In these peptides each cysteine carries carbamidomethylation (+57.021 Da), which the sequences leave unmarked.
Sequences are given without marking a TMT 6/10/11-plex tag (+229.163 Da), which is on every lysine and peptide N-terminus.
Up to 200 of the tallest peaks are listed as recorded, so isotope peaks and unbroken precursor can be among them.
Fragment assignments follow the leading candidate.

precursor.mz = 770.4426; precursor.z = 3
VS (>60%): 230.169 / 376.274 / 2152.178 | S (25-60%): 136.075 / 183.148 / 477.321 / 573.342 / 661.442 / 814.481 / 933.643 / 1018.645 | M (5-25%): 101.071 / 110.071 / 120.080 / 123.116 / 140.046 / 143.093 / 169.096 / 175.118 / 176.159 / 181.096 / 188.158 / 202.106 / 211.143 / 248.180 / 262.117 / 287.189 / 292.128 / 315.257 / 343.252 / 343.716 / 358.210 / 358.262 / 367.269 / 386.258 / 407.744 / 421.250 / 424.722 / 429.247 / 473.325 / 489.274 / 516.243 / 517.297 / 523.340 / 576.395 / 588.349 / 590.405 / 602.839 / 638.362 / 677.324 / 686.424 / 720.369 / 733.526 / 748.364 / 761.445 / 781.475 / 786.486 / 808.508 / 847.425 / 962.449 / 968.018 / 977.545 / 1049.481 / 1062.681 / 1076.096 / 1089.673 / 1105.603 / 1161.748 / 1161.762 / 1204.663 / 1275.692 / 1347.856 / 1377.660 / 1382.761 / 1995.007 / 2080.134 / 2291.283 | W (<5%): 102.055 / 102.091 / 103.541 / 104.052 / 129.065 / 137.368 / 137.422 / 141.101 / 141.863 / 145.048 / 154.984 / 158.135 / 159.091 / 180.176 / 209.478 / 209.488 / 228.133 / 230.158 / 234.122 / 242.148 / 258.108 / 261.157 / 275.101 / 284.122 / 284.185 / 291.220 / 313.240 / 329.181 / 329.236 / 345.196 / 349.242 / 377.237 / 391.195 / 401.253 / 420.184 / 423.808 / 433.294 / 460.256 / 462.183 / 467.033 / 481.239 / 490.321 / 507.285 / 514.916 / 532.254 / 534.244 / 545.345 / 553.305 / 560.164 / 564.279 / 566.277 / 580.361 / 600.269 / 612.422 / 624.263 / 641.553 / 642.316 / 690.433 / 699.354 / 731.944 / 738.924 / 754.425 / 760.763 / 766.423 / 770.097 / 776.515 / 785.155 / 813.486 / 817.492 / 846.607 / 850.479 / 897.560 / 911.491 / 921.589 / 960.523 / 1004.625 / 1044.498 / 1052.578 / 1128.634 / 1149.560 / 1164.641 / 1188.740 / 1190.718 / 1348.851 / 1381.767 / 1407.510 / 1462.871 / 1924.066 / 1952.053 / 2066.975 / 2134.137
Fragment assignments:
230.169  intact tag
376.274  y1
933.643  y4
748.364  b5
1062.681  y5
386.258  b2
1347.856  y8
962.449  b7
1161.762  y6
517.297  b3
358.262  a2
523.340  y5-NH3++
677.324  b4
1049.481  b8
847.425  b6
367.269  y2++
287.189  b1
733.526  y2
720.369  a5
781.475  y10++
1462.871  y9
846.607  y3
102.055  imm E
1348.851  y8 M+1
1924.066  y13
731.944  y9++
423.808  y3++
462.183  internal VMCA
104.052  imm M
Assignment: GVMCAVDSVVESLKK
Certainty: 0.99
Other candidates: nothing close
Mods: only the fixed ones | Monoisotopic mass: 2308.3103 Da | Precursor error: -1.9 ppm | Intensity explained: 26% | Source protein: Heat shock protein 60 (NEMVEDRAFT_v1g178049, A7RHS7) | Taxon: Nematostella vectensis | Observed mass: 2308.306 Da | Residues whose order the peaks leave open: none

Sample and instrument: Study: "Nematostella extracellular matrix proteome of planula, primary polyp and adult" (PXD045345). The material is from Nematostella vectensis. Recorded for this sample: material: decellularized mesoglea (extracellular matrix). Digestion: trypsin. Recorded on Q Exactive.